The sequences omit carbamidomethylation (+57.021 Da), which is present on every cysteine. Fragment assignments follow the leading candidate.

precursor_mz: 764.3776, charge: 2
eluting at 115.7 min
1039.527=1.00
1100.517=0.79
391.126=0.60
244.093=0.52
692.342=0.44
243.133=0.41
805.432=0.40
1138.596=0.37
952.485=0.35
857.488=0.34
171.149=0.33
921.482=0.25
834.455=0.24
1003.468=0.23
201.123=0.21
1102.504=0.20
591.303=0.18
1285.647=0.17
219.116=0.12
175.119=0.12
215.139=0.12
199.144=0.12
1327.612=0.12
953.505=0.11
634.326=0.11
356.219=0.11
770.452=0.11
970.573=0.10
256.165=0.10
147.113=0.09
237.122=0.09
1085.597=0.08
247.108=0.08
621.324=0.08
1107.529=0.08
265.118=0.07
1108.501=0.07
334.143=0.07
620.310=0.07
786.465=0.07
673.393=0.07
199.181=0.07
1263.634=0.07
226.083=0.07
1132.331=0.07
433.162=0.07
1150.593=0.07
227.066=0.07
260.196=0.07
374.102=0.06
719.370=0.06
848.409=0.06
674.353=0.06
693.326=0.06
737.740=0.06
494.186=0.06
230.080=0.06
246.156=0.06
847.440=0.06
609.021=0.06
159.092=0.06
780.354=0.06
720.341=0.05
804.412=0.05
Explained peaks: {"y8-CH4SO": 857.488, "y8": 921.482, "y7": 834.455, "y1": 175.119, "y7-CH4SO": 770.452, "y9-CH4SO": 970.573, "a2": 237.122, "y10-CH4SO": 1085.597, "b2-H2O": 247.108, "b2": 265.118, "y11": 1263.634, "b4": 494.186, "y2": 246.156}
Interpretation: YTNDLSSILM[Oxidation]QAR [0.90]
Modified residues: oxidation on M10 | Molecular formula: C64H106N18O23S | Calculated monoisotopic mass: 1526.7399 Da | Mass error: +0.5 ppm | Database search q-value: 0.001 | Order not fixed by the main ion series: Y1-T2, N3-D4, S7-Q11
Likely co-fragmented peptide: DQM[Oxidation]VSFLTSDEIK/2 at m/z 764.86, with y1 147.113, b2 244.093, y2 260.196, b3 391.126, y6 692.342, y7 805.432, y9 1039.527, y10 1138.596

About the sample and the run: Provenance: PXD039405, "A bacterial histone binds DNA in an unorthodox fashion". Experimental condition: organism: Bdellovibrio bacteriovorus; material: cells; extract: whole cell extract; method: Q Exactive, HCD, 120 min gradient. Enzyme: trypsin. Precursors were fragmented using HCD.